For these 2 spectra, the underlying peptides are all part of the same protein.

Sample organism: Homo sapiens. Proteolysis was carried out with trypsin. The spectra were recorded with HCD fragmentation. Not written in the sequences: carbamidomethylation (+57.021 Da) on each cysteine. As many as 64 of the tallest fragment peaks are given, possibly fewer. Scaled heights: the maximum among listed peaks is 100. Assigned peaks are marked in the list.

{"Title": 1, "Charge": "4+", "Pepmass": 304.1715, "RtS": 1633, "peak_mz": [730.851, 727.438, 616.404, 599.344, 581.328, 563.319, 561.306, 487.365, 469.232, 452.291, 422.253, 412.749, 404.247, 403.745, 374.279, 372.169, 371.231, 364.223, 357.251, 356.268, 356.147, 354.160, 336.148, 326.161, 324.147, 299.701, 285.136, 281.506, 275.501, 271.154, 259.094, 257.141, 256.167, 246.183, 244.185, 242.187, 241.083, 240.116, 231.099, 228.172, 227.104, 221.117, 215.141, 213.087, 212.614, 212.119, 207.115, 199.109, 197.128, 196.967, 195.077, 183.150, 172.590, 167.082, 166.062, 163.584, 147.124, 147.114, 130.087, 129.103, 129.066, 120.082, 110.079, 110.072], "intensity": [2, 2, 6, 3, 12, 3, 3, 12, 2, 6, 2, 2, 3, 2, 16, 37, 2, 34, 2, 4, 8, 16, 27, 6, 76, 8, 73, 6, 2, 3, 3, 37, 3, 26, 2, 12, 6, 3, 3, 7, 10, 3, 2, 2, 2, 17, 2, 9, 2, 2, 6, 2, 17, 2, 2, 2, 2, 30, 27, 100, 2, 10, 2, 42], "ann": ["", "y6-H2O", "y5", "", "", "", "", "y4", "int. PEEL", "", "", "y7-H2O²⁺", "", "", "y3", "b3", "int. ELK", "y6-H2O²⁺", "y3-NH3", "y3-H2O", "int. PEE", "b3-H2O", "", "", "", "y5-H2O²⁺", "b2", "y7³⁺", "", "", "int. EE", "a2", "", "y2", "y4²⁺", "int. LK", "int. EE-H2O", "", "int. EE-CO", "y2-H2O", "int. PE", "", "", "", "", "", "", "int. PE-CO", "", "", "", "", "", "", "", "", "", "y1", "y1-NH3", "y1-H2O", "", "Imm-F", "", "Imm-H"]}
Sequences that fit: {"HFSPEELKVK": "99%"}

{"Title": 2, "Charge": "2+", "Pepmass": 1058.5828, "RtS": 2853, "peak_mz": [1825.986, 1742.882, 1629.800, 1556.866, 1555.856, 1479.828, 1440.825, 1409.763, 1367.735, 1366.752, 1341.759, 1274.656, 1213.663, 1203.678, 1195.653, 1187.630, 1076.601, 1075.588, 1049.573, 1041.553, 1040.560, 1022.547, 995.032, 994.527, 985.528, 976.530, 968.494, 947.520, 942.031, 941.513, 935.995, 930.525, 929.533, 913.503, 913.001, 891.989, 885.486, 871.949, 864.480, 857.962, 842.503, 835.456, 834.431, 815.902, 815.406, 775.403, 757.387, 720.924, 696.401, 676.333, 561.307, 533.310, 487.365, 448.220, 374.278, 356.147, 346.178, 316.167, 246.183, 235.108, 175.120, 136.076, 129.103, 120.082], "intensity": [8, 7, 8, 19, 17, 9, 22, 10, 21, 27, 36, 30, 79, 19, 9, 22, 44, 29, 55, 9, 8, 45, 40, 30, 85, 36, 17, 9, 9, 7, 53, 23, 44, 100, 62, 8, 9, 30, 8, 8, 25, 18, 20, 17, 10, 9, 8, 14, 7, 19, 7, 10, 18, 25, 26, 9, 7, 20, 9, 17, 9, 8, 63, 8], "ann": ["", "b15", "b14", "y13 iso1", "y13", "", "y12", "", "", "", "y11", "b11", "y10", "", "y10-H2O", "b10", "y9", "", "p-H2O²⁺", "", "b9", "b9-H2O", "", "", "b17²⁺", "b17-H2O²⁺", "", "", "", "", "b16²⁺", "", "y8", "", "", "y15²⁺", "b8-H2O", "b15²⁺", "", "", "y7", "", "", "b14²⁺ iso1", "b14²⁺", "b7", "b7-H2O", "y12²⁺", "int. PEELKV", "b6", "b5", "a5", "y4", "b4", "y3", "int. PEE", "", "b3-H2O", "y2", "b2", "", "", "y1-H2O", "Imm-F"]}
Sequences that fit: {"FSVNLDVKHFSPEELKVK": "99%"}

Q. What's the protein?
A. Alpha-crystallin B chain (CRYAB, P02511).

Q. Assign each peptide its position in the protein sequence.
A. FSVNLDVKHFSPEELKVK (75-92), HFSPEELKVK (83-92).

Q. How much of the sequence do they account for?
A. 10% of the protein: 18 of 175 residues.